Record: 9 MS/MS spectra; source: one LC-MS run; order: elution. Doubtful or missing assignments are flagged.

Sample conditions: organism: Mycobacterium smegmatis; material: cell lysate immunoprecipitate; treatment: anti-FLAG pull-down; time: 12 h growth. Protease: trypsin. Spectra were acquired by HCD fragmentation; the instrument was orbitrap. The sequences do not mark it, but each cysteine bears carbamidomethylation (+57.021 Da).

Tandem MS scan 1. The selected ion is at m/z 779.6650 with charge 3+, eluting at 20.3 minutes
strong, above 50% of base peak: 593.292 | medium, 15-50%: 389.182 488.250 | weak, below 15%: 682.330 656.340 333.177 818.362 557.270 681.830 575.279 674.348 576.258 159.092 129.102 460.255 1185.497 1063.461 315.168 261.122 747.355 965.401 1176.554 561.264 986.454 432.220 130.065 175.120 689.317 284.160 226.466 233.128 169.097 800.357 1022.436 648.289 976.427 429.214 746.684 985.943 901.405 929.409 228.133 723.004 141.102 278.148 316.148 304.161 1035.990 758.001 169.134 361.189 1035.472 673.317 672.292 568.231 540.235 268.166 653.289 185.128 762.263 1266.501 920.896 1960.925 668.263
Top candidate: IGETHDGASTTDWM[+15.9949]EQEQER picked at isotope +1
Probability correct: 90%
Modifications: oxidation on M14; Bonds covered: 10 of 19
What each peak is: 159.092 (imm. W), 175.120 (y1), 304.161 (y2), 432.220 (y3), 561.264 (y4), 653.289 (b6), 672.292 (y5-NH3), 689.317 (y5), 800.357 (y6-H2O), 818.362 (y6), 901.405 (y7-CH4SO), 965.401 (y7), 1185.497 (b12), 1266.501 (y9)

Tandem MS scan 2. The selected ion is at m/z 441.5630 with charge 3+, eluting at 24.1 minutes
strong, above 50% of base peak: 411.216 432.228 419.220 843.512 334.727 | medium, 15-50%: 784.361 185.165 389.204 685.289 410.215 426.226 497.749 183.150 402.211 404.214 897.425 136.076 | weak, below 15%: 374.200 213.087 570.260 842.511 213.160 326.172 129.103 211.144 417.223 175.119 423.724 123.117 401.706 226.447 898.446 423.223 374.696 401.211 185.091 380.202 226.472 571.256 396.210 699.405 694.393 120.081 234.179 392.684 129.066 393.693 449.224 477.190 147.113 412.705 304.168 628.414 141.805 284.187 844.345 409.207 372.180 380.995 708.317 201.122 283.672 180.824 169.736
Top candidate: VLDPIVDEHER picked at isotope +1
Probability correct: 99%
Modifications: none; Bonds covered: 7 of 10
What each peak is: 175.119 (y1), 185.165 (a2), 213.160 (b2), 392.684 (y6^2), 449.224 (y7^2), 497.749 (y8^2), 570.260 (y4), 685.289 (y5), 784.361 (y6)

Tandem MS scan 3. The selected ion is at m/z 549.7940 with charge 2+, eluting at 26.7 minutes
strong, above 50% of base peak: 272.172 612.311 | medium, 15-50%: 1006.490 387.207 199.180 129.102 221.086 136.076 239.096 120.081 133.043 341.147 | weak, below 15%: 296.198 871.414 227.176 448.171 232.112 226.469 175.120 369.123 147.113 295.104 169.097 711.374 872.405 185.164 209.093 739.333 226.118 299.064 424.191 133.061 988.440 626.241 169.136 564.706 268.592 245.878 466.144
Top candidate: LLCVPAGDPR picked at isotope +1
Probability correct: 99%
Modifications: only the fixed ones; Bonds covered: 5 of 9
What each peak is: 133.043 (imm. C(cam)), 169.097 (int(PA)), 175.120 (y1), 199.180 (a2), 226.118 (int(PAG)), 227.176 (b2), 272.172 (y2), 341.147 (int(PAGD)), 387.207 (b3), 612.311 (y6), 871.414 (y8)

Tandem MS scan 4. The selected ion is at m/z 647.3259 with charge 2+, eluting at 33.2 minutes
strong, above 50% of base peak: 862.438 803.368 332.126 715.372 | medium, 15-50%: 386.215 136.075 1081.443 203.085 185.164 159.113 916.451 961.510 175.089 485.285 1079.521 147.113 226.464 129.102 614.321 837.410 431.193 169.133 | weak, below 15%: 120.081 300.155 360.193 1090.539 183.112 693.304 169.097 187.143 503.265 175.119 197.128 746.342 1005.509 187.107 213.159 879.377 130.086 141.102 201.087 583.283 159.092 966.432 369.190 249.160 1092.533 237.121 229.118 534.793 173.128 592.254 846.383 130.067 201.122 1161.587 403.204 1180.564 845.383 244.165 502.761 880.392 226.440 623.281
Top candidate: MAEVFTEVPGGR picked at isotope +1
Probability correct: 90%
Modifications: none; Bonds covered: 9 of 11
What each peak is: 120.081 (imm. F), 175.089 (a2), 175.119 (y1), 203.085 (b2), 300.155 (int(AEV)), 332.126 (b3), 369.190 (y4-NH3), 386.215 (y4), 431.193 (b4), 485.285 (y5), 614.321 (y6), 715.372 (y7), 862.438 (y8), 961.510 (y9), 1090.539 (y10), 1161.587 (y11)

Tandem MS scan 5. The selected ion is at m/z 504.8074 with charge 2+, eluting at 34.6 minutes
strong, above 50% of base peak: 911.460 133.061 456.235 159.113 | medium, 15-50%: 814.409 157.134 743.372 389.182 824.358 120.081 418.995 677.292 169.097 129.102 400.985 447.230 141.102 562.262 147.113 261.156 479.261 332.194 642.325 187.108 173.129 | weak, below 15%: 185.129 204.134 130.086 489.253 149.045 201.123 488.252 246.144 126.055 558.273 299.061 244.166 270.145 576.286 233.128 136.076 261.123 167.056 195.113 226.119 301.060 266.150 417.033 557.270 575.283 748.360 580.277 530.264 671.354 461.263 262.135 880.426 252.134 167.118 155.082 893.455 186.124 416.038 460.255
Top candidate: none found

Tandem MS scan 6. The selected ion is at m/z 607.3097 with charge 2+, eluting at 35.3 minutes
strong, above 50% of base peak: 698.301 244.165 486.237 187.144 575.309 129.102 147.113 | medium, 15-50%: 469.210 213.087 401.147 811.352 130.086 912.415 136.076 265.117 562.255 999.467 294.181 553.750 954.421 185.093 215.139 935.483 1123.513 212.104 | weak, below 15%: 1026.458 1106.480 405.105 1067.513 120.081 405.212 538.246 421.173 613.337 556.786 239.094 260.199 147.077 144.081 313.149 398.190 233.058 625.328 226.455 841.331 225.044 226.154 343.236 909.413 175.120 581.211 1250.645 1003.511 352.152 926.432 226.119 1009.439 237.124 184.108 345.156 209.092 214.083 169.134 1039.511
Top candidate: TLDNDIM[+15.9949]LIK with a sodium ion in place of a proton (+21.982 Da) (unlocalised)
Probability correct: 90%
What each peak is: 129.102 (y1-H2O), 130.086 (y1-NH3), 147.113 (y1), 187.144 (a2), 215.139 (b2), 260.199 (y2), 352.152 (b3), 556.786 (y9^2), 575.309 (precursor-CH4SO^2), 581.211 (b5), 841.331 (b7), 926.432 (a8), 935.483 (y8-CH4SO), 954.421 (b8), 999.467 (y8), 1003.511 (b9-CH4SO), 1039.511 (a9), 1067.513 (b9)

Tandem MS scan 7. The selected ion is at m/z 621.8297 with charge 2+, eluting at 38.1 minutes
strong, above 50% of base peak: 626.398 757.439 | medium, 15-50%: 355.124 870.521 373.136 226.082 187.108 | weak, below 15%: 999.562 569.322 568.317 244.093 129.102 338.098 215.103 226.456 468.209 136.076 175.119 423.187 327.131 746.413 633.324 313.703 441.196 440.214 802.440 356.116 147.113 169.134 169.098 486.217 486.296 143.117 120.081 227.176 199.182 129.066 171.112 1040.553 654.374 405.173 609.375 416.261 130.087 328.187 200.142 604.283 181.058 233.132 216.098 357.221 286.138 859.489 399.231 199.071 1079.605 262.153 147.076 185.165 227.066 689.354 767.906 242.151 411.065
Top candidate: ENEIMPIQIR
Probability correct: 99%
Modifications: none; Bonds covered: 6 of 9
What each peak is: 175.119 (y1), 216.098 (a2), 226.082 (b2-H2O), 227.066 (b2-NH3), 242.151 (int(IQ)), 244.093 (b2), 313.703 (y5^2), 355.124 (b3-H2O), 373.136 (b3), 399.231 (y3-NH3), 416.261 (y3), 468.209 (b4-H2O), 486.217 (b4), 609.375 (y5-NH3), 626.398 (y5), 757.439 (y6), 870.521 (y7), 999.562 (y8)

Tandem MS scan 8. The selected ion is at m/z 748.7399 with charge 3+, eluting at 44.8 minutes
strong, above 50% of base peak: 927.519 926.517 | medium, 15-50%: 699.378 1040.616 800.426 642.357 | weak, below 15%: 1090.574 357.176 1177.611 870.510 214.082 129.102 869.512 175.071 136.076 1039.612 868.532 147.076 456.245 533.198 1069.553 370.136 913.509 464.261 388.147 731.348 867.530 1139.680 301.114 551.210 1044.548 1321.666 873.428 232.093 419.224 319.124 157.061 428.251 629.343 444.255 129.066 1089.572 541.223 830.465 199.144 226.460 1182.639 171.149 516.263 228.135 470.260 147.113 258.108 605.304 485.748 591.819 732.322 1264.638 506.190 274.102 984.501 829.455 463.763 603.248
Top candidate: VVATATSGADPVIM[+15.9949]LTGPTPATR picked at isotope +2
Probability correct: 90%
Modifications: oxidation on M14; Bonds covered: 9 of 22
What each peak is: 171.149 (a2), 199.144 (b2), 444.255 (y4), 642.357 (y6), 699.378 (y7), 800.426 (y8), 873.428 (b10), 913.509 (y9), 1069.553 (b12), 1182.639 (b13)

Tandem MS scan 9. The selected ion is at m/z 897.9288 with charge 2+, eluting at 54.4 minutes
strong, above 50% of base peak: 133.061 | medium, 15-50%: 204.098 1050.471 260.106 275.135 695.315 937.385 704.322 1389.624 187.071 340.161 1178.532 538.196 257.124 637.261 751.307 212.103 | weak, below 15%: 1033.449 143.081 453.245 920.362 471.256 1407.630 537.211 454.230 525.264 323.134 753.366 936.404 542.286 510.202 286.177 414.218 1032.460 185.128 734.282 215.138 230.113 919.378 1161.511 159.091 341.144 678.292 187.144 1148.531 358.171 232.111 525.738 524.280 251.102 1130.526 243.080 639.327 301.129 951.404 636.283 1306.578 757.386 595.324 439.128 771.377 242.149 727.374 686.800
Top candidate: VCN[+0.9840]YVNWIQQTIAAN
Probability correct: 80%
Alternatives: VCNYVN[+0.9840]WIQQTIAAN (prob. 15%)
What each peak is, assuming the first: 133.061 (y1), 143.081 (int(AA)), 159.091 (imm. W), 185.128 (int(IA)), 187.071 (y2-NH3), 187.144 (int(TI-CO)), 204.098 (y2), 212.103 (int(QT-H2O)), 215.138 (int(TI)), 230.113 (int(QT)), 232.111 (a2), 242.149 (int(IQ)), 257.124 (y3-H2O), 260.106 (b2), 275.135 (y3), 286.177 (int(TIA)), 301.129 (int(NW)), 340.161 (int(QQT-H2O)), 358.171 (int(QQT)), 439.128 (int(CN[+0.9840]Y)), 471.256 (y5-H2O), 510.202 (a4), 538.196 (b4), 637.261 (b5), 727.374 (y7-H2O), 734.282 (b6-NH3), 751.307 (b6), 919.378 (b7-H2O), 920.362 (b7-NH3), 937.385 (b7), 1032.460 (b8-H2O), 1033.449 (b8-NH3), 1050.471 (b8), 1161.511 (b9-NH3), 1178.532 (b9), 1306.578 (b10), 1389.624 (b11-H2O), 1407.630 (b11)